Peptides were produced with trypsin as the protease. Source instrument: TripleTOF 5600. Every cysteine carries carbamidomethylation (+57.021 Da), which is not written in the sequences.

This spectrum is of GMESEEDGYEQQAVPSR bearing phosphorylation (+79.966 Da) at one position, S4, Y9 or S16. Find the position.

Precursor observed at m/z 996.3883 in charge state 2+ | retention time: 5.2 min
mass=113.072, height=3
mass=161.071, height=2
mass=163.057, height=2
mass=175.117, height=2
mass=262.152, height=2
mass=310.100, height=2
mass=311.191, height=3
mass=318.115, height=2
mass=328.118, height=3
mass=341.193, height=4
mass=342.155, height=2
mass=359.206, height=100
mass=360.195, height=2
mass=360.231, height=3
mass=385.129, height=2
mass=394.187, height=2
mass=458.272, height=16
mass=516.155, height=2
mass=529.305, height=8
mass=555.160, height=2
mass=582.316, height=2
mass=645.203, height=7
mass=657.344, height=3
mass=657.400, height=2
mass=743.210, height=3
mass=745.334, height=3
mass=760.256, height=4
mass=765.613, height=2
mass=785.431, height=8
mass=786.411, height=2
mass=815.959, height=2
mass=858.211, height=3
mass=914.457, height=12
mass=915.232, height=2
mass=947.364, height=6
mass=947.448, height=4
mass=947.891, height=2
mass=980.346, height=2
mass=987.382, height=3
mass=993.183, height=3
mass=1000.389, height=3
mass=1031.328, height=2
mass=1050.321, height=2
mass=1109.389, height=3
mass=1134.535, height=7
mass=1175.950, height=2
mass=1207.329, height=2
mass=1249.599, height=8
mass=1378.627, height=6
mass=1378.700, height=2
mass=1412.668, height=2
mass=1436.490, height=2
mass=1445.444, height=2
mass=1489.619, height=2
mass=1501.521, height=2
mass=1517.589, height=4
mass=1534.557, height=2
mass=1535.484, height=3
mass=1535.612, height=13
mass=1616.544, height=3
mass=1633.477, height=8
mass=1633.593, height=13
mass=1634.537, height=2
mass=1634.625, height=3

The ions y10 at 1134.535, y11 at 1249.599 and y12 at 1378.627 fit S4 and not Y9. ion(s): y3 at 359.206, y4 at 458.272 and b14 at 1633.593 | fits: S4 | does not fit: S16. S4 is the modified position, so the peptide reads GMES[Phospho]EEDGYEQQAVPSR.

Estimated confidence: secure
Ions assigned: [(161.07, "a2"), (175.12, "y1"), (262.15, "y2"), (318.12, "b3"), (341.19, "y3-H2O"), (359.21, "y3"), (458.27, "y4"), (529.31, "y5"), (743.21, "b6"), (745.33, "y13-H2O^2+"), (760.26, "b7-H3PO4"), (785.43, "y7"), (858.21, "b7"), (914.46, "y8"), (915.23, "b8"), (980.35, "b9-H3PO4"), (987.38, "precursor-H2O^2+"), (1109.39, "b10-H3PO4"), (1134.54, "y10"), (1207.33, "b10"), (1249.60, "y11"), (1378.63, "y12"), (1445.44, "b12-H2O"), (1535.61, "b14-H3PO4"), (1616.54, "b14-NH3"), (1633.59, "b14")]